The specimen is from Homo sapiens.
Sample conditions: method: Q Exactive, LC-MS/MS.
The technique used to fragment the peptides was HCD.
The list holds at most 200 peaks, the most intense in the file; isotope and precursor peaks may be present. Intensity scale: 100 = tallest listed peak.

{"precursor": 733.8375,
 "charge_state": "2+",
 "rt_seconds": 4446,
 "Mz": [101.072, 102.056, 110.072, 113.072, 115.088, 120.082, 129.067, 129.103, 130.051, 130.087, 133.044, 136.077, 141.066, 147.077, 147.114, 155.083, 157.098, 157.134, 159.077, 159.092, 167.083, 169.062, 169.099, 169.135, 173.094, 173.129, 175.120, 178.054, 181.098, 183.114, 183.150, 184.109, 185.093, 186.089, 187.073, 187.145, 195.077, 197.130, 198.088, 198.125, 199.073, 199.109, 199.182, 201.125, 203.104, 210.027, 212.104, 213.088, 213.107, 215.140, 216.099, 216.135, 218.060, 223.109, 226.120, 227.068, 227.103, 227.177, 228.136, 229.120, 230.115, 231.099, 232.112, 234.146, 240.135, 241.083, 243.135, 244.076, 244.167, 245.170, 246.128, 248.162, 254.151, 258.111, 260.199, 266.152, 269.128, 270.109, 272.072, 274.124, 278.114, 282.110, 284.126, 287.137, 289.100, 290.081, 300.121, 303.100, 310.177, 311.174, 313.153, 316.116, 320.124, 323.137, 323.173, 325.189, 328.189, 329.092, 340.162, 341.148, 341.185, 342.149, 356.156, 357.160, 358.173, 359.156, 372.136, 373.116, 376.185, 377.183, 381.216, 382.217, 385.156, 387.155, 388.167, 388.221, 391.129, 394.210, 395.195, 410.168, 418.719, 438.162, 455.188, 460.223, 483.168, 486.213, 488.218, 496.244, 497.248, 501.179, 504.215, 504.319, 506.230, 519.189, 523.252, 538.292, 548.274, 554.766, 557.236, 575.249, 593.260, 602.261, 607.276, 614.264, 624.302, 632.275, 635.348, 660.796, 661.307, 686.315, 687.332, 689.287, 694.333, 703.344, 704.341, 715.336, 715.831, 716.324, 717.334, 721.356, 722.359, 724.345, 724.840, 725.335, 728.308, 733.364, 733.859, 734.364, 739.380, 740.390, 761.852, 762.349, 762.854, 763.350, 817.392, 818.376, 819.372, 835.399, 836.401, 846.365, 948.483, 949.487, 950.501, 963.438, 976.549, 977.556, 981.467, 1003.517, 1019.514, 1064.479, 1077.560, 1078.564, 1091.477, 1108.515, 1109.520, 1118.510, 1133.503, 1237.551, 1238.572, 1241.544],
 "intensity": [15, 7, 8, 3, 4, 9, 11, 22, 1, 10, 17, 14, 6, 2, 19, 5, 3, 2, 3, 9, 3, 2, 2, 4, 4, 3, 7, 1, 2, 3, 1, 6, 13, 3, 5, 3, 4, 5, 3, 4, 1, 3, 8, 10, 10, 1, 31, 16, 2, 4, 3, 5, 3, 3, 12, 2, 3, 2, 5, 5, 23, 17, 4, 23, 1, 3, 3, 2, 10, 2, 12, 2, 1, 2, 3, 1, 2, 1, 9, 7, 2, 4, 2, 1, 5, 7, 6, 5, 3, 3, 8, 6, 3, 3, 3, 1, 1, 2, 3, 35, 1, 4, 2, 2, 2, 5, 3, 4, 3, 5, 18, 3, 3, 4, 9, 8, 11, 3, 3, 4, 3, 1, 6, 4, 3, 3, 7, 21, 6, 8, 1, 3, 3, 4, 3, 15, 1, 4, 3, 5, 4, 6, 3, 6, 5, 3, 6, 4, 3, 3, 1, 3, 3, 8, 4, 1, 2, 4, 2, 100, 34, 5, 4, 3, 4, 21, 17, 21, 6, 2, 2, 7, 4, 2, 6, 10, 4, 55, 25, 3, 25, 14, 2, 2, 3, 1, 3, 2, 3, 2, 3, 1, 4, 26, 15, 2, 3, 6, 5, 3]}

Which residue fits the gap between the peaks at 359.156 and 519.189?
Observed difference: 160.033. Matching residue: cysteine (C) with carbamidomethylation. Residue mass: 160.031.

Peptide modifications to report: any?
Yes, list carbamidomethylation on C5.

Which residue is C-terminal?
Lysine [K].

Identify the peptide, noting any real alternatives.
GATEC[Carbamidomethyl]INPQDFSK (firm)

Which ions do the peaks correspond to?
y6 (721.356), y7 (835.399), b4-H2O (341.148), y6 iso1 (722.359), b3-H2O (212.104), y9 (1108.515), y8 (948.483), y7 iso1 (836.401), b3 (230.115), y2 (234.146), y1-H2O (129.103), y4 (496.244), y1 (147.114), y3 (381.216), int TE (231.099), immonium C(cam) (133.044), int TE-H2O (213.088), y9 iso1 (1109.520), a2 (101.072), y8 iso1 (949.487), int C[Carbamidomethyl]I-CO (246.128), int PQ (226.120), b2 (129.067), int TEC[Carbamidomethyl] (391.129), y7-NH3 (818.376), y1-NH3 (130.087), int TE-CO (203.104), int EC[Carbamidomethyl]-H2O (272.072), immonium F (120.082), int C[Carbamidomethyl]IN (388.167), y6-H2O (703.344), b5-H2O (501.179), int PQDF (488.218), immonium E (102.056), int C[Carbamidomethyl]I (274.124), int EC[Carbamidomethyl] (290.081), int NPQD (455.188), b6-H2O (614.264), y10 (1237.551), y7-H2O (817.392), y4 iso1 (497.248), y5 (624.302), int IN (228.136), int AT-H2O (155.083), b4 (359.156), y2-H2O (216.135), int PQDFS (575.249), int AT (173.094), int PQ-CO (198.125), b5 (519.189), y9^2 (554.766), y11-H2O^2 (660.796), y6-H2O iso1 (704.341), b7-H2O (728.308), b4-H2O iso1 (342.149), y7-NH3 iso1 (819.372), y5-NH3 (607.276), y3 iso1 (382.217), b6 (632.275), int NPQ (340.162), b3-H2O iso1 (213.107), int INP (325.189), int TEC[Carbamidomethyl]I (504.215)

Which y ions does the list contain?
y1, y2, y3, y4, y5, y6, y7, y8, y9 and y10.